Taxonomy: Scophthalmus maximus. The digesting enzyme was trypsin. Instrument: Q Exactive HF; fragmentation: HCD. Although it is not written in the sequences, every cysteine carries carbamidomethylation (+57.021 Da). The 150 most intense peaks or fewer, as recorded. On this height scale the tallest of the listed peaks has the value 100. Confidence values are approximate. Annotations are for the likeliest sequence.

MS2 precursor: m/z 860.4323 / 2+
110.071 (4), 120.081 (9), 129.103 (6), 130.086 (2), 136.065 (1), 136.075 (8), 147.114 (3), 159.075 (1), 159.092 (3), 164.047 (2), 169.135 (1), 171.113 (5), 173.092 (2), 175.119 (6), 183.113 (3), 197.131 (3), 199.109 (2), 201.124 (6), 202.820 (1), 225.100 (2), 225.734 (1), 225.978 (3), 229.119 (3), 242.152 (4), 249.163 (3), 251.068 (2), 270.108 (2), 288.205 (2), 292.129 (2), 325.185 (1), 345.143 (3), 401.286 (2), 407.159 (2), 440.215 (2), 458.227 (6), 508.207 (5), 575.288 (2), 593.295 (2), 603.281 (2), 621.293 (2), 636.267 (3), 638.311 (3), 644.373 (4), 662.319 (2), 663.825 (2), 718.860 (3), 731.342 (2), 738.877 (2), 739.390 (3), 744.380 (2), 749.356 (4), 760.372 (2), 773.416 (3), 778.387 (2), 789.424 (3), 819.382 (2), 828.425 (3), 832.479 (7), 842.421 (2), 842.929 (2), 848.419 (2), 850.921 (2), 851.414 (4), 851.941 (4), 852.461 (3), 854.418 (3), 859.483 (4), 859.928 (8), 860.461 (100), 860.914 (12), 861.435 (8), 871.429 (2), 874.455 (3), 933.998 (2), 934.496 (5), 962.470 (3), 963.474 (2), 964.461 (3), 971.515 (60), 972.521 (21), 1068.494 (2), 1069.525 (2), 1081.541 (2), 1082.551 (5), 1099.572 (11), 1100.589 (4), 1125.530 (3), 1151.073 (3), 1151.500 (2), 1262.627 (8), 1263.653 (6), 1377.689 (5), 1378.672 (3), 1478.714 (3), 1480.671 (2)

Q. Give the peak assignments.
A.
y_1 175.119
y_2 288.205
y_3 401.286
y_5 644.373
y_6 773.416
y_7 874.455
y_8 971.515
y_9 1099.572
y_10 1262.627
y_11 1377.689
y_12 1478.714
b_2 171.113
b_3 242.152
b_5 458.227
b_6 621.293
b_7 749.356
y_9-NH3 1082.551
b_4-H2O 325.185
b_5-H2O 440.215
b_6-H2O 603.281
b_7-H2O 731.342
a_6 593.295
precursor-H2O 2+ 851.414
int(AT) 173.092
int(PT) 199.109
int(DI-CO) 201.124
int(DI) 229.119
int(YQ) 292.129
int(GATD) 345.143
int(DYQ) 407.159
int(TDYQ) 508.207
imm. Y 136.075
y_8 isotope 972.521

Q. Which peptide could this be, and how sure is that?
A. IGATDYQPTEQDILR
P(correct): 99%